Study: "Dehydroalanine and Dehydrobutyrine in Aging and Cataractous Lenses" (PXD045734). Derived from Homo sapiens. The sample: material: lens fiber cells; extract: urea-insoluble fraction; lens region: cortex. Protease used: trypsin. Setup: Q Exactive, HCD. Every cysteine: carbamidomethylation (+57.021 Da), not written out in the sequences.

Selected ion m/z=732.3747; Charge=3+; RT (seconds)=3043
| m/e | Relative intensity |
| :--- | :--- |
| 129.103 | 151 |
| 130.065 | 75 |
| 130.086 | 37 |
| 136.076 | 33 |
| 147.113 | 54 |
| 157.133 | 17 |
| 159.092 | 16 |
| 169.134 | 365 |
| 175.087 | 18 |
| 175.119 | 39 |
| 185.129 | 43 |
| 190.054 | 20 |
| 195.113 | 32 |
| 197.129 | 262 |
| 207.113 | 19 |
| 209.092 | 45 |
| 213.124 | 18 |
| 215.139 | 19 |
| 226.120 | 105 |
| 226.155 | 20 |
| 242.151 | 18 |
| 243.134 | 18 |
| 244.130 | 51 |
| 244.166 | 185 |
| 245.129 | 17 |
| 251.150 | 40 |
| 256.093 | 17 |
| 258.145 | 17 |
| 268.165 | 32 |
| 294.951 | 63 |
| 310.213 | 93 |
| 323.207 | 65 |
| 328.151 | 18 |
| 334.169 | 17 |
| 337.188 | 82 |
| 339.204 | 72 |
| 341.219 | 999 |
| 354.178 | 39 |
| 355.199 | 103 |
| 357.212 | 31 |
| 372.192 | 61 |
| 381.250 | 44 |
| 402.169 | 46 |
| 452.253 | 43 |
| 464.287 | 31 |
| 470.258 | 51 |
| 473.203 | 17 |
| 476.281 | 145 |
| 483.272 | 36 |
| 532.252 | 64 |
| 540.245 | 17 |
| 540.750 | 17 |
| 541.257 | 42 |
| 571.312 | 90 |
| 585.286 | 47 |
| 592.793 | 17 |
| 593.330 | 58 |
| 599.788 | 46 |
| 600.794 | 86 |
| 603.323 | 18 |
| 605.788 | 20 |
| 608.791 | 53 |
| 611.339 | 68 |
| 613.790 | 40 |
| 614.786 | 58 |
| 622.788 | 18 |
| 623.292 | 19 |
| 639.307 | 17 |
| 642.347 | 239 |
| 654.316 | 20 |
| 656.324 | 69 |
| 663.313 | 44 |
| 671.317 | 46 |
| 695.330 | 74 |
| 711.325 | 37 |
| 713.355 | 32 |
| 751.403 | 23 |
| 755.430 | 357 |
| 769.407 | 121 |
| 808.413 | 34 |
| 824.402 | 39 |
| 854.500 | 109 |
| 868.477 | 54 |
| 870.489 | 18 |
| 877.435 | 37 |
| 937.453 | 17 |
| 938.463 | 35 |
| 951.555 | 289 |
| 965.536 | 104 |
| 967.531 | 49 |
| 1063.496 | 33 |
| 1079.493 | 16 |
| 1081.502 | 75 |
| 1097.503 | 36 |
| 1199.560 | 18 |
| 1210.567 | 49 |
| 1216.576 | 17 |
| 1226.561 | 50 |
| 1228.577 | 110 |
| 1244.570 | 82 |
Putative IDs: {"DKQWH[Oxidation]LEGSFPVLATEPPK": 0.15, "DKQW[Oxidation]HLEGSFPVLATEPPK": 0.10}
Localization is not certain.
Neutral mass: 2194.102 Da
Matched peaks (best match): 129.103 y1-18; 130.086 y1-17; 147.113 y1; 157.133 int LA-28; 159.092 immonium W; 169.134 int PV-28; 185.129 int LA; 195.113 int PP; 197.129 int PV; 215.139 int LE-28; 226.120 b2-18; 226.155 y2-18; 243.134 int LE; 244.130 b2; 244.166 y2; 245.129 int FP; 310.213 int PVL; 323.207 y3-18; 328.151 int TEP; 341.219 y3; 354.178 b3-18; 372.192 b3; 381.250 int PVLA; 452.253 y4-18; 470.258 y4; 476.281 y9^2; 540.245 b9-18^2; 540.750 b9-18^2 13C; 571.312 y5; 593.330 y11^2; 611.339 int PVLATE; 613.790 b10-18^2; 622.788 b10^2; 623.292 b10^2 13C; 642.347 y6; 671.317 b11^2; 711.325 b5; 755.430 y7; 824.402 b6; 854.500 y8; 951.555 y9; 1079.493 b9-18; 1097.503 b9; 1216.576 a10; 1226.561 b10-18; 1244.570 b10